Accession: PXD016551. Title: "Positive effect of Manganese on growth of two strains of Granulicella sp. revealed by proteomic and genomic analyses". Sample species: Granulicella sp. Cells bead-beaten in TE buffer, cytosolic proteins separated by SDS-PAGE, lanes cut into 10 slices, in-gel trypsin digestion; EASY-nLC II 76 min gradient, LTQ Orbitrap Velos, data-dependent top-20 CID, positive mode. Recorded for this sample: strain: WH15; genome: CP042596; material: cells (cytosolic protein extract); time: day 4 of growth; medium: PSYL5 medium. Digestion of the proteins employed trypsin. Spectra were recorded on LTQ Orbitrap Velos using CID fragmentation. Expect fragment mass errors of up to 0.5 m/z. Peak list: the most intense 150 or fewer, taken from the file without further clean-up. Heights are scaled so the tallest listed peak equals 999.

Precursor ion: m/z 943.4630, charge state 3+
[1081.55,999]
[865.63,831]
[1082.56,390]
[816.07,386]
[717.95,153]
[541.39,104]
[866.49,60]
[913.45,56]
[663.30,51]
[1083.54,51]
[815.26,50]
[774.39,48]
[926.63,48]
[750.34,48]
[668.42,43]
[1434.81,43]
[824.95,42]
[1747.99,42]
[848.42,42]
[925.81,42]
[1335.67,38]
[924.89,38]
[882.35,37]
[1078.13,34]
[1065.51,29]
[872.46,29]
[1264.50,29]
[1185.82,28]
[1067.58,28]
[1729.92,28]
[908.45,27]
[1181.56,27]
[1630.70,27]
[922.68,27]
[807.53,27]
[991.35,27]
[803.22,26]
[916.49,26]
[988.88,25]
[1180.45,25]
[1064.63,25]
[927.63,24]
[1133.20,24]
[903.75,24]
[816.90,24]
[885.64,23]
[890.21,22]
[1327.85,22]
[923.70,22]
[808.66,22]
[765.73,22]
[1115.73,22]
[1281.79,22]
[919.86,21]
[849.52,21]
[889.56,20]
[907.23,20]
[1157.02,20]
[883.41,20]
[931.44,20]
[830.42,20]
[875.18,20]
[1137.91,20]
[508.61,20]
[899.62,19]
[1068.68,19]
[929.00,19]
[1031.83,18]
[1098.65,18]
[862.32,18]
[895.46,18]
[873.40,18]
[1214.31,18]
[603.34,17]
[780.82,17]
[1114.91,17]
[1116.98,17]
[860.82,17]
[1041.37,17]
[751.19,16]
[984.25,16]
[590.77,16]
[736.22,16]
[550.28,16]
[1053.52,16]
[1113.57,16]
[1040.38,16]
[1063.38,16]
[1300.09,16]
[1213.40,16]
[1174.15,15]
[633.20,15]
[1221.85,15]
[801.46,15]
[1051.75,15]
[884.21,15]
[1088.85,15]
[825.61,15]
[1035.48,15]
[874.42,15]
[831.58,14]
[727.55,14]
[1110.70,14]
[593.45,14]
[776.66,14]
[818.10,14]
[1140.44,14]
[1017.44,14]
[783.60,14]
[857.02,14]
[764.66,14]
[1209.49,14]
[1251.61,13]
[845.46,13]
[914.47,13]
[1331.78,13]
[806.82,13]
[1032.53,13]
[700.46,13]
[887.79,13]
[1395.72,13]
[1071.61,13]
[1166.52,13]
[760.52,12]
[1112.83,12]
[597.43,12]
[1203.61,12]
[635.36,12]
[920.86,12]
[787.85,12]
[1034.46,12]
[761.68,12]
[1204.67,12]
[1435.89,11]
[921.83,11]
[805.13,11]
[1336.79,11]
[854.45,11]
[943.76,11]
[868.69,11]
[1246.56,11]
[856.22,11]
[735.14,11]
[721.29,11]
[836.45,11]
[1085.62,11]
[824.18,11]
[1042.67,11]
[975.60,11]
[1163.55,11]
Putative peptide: AAEDYLGQSVTEAVITVPAYFNDAQR
Confidence in the match: high
Modified residues: none
Calculated mass: 2827.3665 Da
Error: +0.3 ppm
Matched intensity: 58%
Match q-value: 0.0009
Protein: Chaperone protein DnaK (dnaK, A0A7W7ZFR0)
Location: 123-148
Peak labels: y9++ 541.39 | b6 663.30 | b13++ 668.42 | b14++ 717.95 | y6 750.34 | y6 isotope 751.19 | b16-H2O++ 816.07 | b16++ 824.95 | b8 848.42 | b8 isotope 849.52 | b17-H2O++ 865.63 | y7 913.45 | y7 isotope 914.47 | y9 1081.55 | y9 isotope 1082.56 | y11 1281.79 | b25++ 1327.85 | b13 1335.67 | b13 isotope 1336.79 | b14 1434.81 | b14 isotope 1435.89 | b17-H2O 1729.92 | b17 1747.99